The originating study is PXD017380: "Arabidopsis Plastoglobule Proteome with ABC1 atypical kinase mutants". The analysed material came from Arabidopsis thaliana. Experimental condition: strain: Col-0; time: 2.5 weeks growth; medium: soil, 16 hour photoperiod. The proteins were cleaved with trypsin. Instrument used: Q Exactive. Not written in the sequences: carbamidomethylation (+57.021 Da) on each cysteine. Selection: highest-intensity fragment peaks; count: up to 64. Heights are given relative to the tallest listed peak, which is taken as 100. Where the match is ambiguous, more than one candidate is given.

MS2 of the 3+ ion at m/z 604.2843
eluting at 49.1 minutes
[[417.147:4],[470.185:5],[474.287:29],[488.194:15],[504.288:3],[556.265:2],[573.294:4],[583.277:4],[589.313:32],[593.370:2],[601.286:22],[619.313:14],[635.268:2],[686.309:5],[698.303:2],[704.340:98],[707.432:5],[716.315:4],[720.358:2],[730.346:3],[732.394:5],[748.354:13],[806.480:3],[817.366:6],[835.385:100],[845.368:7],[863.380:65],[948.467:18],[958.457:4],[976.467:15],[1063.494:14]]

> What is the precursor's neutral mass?
1809.831 Da, where the mass equals 3 times (m/z − 1.00728).

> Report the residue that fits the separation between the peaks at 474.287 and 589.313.
The step is 115.026; aspartate (D) has residue mass 115.027 and matches it.

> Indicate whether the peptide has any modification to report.
Modifications to report: none.

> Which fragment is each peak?
- y3, 474.29
- y4, 589.31
- y5, 704.34
- y6, 835.39
- y7, 948.47
- y8, 1063.49
- b5, 601.29
- b6, 748.35
- b7, 863.38
- b8, 976.47
- y6-H2O, 817.37
- b5-H2O, 583.28
- b6-H2O, 730.35
- b7-H2O, 845.37
- b8-H2O, 958.46
- a5, 573.29
- a6, 720.36
- int. KDLF, 504.29

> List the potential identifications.
DEKDLFDIMDDWLR
Posterior probability: 0.99

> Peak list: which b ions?
b5, b6, b7 and b8.

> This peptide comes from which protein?
Photosystem II D2 protein (psbD, P56761), residues 11 to 24.

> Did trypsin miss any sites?
The sequence shows 1: after K3.

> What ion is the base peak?
m/z 835.385: y6, the last 6 residues (MDDWLR), charge 1+.